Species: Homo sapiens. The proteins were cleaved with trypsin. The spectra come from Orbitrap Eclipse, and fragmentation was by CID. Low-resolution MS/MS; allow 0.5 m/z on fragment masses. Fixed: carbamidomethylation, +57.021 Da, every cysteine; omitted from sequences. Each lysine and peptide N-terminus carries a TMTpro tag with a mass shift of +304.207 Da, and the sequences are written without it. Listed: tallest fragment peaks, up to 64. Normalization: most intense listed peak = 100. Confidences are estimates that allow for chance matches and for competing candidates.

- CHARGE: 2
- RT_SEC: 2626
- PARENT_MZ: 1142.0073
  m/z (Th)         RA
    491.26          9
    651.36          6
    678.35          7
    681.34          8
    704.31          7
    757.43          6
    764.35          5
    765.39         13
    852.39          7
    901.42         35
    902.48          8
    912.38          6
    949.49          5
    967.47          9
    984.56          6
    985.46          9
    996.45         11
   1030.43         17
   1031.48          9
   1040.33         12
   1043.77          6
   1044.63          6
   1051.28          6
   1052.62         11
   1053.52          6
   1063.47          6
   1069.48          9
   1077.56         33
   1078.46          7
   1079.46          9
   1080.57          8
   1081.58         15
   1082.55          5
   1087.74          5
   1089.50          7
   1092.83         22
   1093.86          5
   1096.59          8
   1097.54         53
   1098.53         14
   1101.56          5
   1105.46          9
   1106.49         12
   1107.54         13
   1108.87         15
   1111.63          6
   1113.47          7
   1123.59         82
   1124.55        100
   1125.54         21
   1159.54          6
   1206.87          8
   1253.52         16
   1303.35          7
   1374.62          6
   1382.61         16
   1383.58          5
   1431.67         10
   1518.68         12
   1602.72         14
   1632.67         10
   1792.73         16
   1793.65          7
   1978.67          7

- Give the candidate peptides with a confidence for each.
  * WCNSGSQEEGYSQYQR | 0.99

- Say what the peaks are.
  b7	1124.55
y7	901.42
b7 iso1	1125.54
y8	1030.43
b9	1382.61
y15	1792.73
b8	1253.52
b11	1602.72
b3	765.39
b7-NH3	1107.54
b7-H2O	1106.49
y13	1518.68
b6	996.45
y14	1632.67
y12	1431.67
y8 iso1	1031.48
b1	491.26
a7	1096.59
y7 iso1	902.48
y5	681.34
y15 iso1	1793.65
b4	852.39
y9	1159.54
b2	651.36
y11	1374.62
b9 iso1	1383.58

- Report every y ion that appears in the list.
  y5, y7, y8, y9, y11, y12, y13, y14 and y15.